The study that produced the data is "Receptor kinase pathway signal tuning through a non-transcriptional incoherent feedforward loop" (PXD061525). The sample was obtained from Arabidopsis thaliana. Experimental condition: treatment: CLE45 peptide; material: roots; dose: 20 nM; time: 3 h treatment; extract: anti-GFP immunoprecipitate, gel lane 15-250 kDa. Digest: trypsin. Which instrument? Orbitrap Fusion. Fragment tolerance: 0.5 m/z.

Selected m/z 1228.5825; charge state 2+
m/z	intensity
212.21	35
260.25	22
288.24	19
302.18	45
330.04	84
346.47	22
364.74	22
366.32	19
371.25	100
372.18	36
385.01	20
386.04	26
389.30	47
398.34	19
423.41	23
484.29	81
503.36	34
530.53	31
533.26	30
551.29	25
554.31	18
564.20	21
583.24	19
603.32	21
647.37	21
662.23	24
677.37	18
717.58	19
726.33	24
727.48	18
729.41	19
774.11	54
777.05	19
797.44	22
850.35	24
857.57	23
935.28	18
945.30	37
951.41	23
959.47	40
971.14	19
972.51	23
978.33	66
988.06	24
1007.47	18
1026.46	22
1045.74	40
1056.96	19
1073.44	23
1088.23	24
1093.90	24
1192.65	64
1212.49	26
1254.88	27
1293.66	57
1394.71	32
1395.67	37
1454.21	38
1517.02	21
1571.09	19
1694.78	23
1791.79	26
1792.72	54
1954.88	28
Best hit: SDVSIYPNWTTFSTMATMYIK
How sure: near certain, 99%
Runners-up: none
PTMs: none
Monoisotopic mass: 2455.1440 Da
Precursor mass error: +2.6 ppm
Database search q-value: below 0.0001
Residues the ladder does not order: S1-V3, N8-W9, S13-T14, A16-T17, I20-K21
Peak assignments:
ion	m/z
b4-H2O	371.25
b5-H2O	484.29
y16^2+	978.33
y10	1192.65
y11	1293.66
b4	389.30
b3	302.18
y9	1045.74
b4-H2O isotope	372.18
y12	1394.71
y16	1954.88
y15	1791.79
y6	726.33
y7	857.57
y14	1694.78
y3	423.41
y2	260.25
b6-H2O or y11^2+	647.37
y4	554.31